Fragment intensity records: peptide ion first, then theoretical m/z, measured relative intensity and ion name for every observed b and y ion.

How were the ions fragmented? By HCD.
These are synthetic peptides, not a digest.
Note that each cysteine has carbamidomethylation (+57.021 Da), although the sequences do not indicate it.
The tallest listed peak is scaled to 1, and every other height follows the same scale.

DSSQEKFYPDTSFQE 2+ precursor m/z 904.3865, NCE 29
985.426: 1.00 b8, 823.347: 0.81 y7, 822.363: 0.48 b7, 276.119: 0.39 y2, 986.410: 0.38 y8, 547.199: 0.26 b5, 423.187: 0.17 y3, 675.294: 0.17 b6, 418.157: 0.08 b4, 1197.506: 0.08 b10,
203.066: 0.06 b2, 693.296: 0.06 b12++, 1385.586: 0.06 b12, 148.060: 0.05 y1, 611.267: 0.05 y5, 510.219: 0.04 y4, 1298.554: 0.04 b11, 1532.654: 0.04 b13, 649.780: 0.03 b11++, 1261.573: 0.03 y10

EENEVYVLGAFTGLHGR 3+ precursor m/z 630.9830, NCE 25
645.851: 1.00 y12++, 695.385: 0.35 y13++, 514.785: 0.34 y10++, 564.320: 0.29 y11++, 816.928: 0.24 y15++, 458.243: 0.20 y9++, 915.480: 0.19 y9, 787.421: 0.13 y7, 759.907: 0.11 y14++, 1028.564: 0.10 y10,
259.092: 0.09 b2, 640.353: 0.09 y6, 539.305: 0.08 y5, 502.178: 0.05 b4, 232.140: 0.04 y2, 369.199: 0.04 y3, 601.246: 0.04 b5, 858.458: 0.04 y8, 175.119: 0.03 y1, 320.680: 0.03 y6++,
394.214: 0.03 y7++, 764.310: 0.03 b6, 1127.632: 0.03 y11, 373.135: 0.02 b3, 429.733: 0.02 y8++, 482.283: 0.02 y4, 863.378: 0.02 b7, 881.450: 0.01 y16++

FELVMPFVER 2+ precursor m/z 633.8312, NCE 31
277.118: 1.00 b2, 647.351: 0.87 y5, 778.392: 0.72 y6, 390.202: 0.51 b3, 877.460: 0.47 y7, 990.544: 0.44 y8, 489.271: 0.10 b4, 175.119: 0.07 y1, 389.699: 0.07 y6++, 324.179: 0.06 y5++,
1119.587: 0.04 y9, 550.298: 0.03 y4, 304.162: 0.02 y2, 403.230: 0.02 y3, 620.311: 0.01 b5

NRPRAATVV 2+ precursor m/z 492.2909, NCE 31
713.430: 1.00 y7, 433.751: 0.55 b8++, 271.151: 0.39 b2, 384.217: 0.35 b7++, 217.155: 0.31 y2, 118.086: 0.30 y1, 262.656: 0.22 b4++, 333.693: 0.09 b6++, 298.175: 0.07 b5++, 435.269: 0.07 y8++,
524.305: 0.03 b4

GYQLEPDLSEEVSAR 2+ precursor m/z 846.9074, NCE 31
1102.537: 1.00 y10, 349.151: 0.24 b3, 1231.580: 0.17 y11, 890.458: 0.15 y8, 1344.664: 0.14 y12, 221.092: 0.09 b2, 777.374: 0.06 y7, 175.119: 0.05 y1, 462.235: 0.05 b4, 551.772: 0.04 y10++,
1005.485: 0.04 y9, 333.188: 0.03 y3, 561.299: 0.03 y5, 591.277: 0.02 b5, 690.342: 0.02 y6

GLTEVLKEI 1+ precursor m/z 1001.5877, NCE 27
870.493: 1.00 b8, 500.271: 0.71 b5, 389.239: 0.47 y3, 613.356: 0.44 b6, 401.203: 0.33 b4, 502.324: 0.31 y4, 741.451: 0.11 b7, 601.392: 0.10 y5, 831.482: 0.05 y7, 272.160: 0.04 b3,
730.435: 0.04 y6, 261.145: 0.02 y2

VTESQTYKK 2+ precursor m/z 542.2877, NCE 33
883.452: 1.00 y7, 984.500: 0.80 y8, 754.409: 0.74 y6, 492.753: 0.50 y8++, 201.123: 0.36 b2, 275.208: 0.20 y2, 539.319: 0.20 y4, 147.113: 0.16 y1, 438.271: 0.15 y3, 667.377: 0.11 y5,
442.230: 0.10 y7++, 377.708: 0.05 y6++, 545.257: 0.02 b5, 646.304: 0.02 b6

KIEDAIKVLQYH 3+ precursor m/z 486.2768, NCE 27
486.287: 1.00 y8++, 156.077: 0.11 y1, 664.864: 0.08 y11++, 560.283: 0.07 y4, 608.322: 0.07 y10++, 659.351: 0.06 y5, 394.227: 0.05 y6++, 670.377: 0.05 b6, 319.140: 0.04 y2, 447.199: 0.03 y3,
449.274: 0.03 b8++, 557.293: 0.03 b5, 787.446: 0.02 y6, 330.179: 0.01 y5++, 543.801: 0.01 y9++

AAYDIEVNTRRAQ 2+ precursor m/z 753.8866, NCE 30
543.804: 1.00 y9++, 422.741: 0.20 y7++, 421.172: 0.17 b4, 645.333: 0.12 b11++, 680.852: 0.12 b12++, 147.076: 0.07 y1, 534.256: 0.06 b5, 601.318: 0.06 y10++, 682.849: 0.06 y11++, 143.081: 0.04 b2,
374.215: 0.04 y3, 663.298: 0.04 b6, 306.145: 0.03 b3, 487.262: 0.03 y8++, 1133.559: 0.03 b10, 218.114: 0.02 y2, 973.517: 0.02 y8

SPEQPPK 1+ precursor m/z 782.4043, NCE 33
341.218: 1.00 y3, 244.166: 0.18 y2, 442.193: 0.11 b4, 314.135: 0.07 b3, 185.092: 0.04 b2, 469.277: 0.04 y4, 147.113: 0.03 y1, 539.246: 0.03 b5, 598.320: 0.02 y5, 695.372: 0.02 y6

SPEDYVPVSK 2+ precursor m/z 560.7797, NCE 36
430.266: 1.00 y4, 234.145: 0.39 y2, 185.092: 0.21 b2, 807.425: 0.21 y7, 936.467: 0.19 y8, 517.264: 0.18 y9++, 429.162: 0.11 b4, 529.334: 0.10 y5, 147.113: 0.08 y1, 692.398: 0.08 y6,
592.225: 0.06 b5, 691.293: 0.06 b6, 314.135: 0.05 b3, 333.213: 0.04 y3

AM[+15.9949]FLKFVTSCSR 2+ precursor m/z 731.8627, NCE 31
856.398: 1.00 y7, 984.493: 0.65 y8, 366.148: 0.43 b3, 709.330: 0.33 y6, 610.261: 0.26 y5, 219.080: 0.25 b2, 1097.577: 0.22 y9, 622.826: 0.21 y10++, 1244.646: 0.17 y10, 492.750: 0.15 y8++,
175.119: 0.14 y1, 479.232: 0.10 b4, 509.214: 0.05 y4, 549.292: 0.05 y9++, 696.344: 0.05 y11++

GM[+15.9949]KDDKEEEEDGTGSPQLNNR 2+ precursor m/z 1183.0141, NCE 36
1043.523: 1.00 y10, 741.400: 0.75 y6, 885.454: 0.37 y8, 1158.550: 0.30 y11, 403.205: 0.25 y3, 1287.592: 0.25 y12, 516.289: 0.23 y4, 828.432: 0.23 y7, 1545.678: 0.23 y14, 1416.635: 0.21 y13,
1674.720: 0.20 y15, 175.119: 0.17 y1, 289.162: 0.10 y2, 448.186: 0.10 b4, 563.213: 0.10 b5, 986.501: 0.10 y9, 205.064: 0.07 b2, 1322.505: 0.07 b11, 644.347: 0.05 y5, 691.308: 0.05 b6,
820.351: 0.05 b7